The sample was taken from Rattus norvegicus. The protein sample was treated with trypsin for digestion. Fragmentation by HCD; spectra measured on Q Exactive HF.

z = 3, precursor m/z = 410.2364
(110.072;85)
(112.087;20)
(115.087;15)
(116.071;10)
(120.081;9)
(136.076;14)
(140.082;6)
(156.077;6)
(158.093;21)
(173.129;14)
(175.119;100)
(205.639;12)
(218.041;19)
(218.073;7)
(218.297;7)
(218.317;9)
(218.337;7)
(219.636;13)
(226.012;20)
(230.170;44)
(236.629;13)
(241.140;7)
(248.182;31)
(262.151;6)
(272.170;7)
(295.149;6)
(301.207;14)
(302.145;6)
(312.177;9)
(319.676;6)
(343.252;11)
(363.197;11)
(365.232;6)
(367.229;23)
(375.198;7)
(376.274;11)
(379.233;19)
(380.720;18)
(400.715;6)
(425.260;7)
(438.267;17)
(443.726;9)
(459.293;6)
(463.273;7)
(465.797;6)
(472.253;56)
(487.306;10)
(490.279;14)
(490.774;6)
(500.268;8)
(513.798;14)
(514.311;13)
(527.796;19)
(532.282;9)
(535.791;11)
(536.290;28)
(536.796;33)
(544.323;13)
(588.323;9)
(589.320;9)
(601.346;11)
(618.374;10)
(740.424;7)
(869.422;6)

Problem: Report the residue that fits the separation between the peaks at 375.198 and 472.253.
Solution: The distance between the peaks is 97.055, which fits the residue mass of proline (P), 97.053.

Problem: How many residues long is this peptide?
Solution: A total of 10 residues.

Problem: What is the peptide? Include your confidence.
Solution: [TMT6plex]-LSGGGRPAER - confident

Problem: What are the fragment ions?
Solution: 112.087 is imm. R-NH3, 158.093 is y1-NH3, 175.119 is y1, 230.170 is whole tag, 236.629 is y4(2+), 343.252 is b1, 375.198 is y3, 379.233 is b6(2+), 443.726 is y9(2+), 463.273 is b8(2+), 472.253 is y4, 487.306 is b3, 527.796 is b9(2+), 544.323 is b4, 601.346 is b5, 740.424 is b6-NH3, 869.422 is y9-NH3

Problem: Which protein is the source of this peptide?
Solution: Numb-like protein (Numbl, A1L1I3), residues 227 to 236.

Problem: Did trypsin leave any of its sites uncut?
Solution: No.

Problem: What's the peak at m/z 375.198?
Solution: That's y3 at m/z 375.198, in other words the last 3 residues (AER), charge 1+.

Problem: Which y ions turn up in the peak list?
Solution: y1, y3, y4 and y9.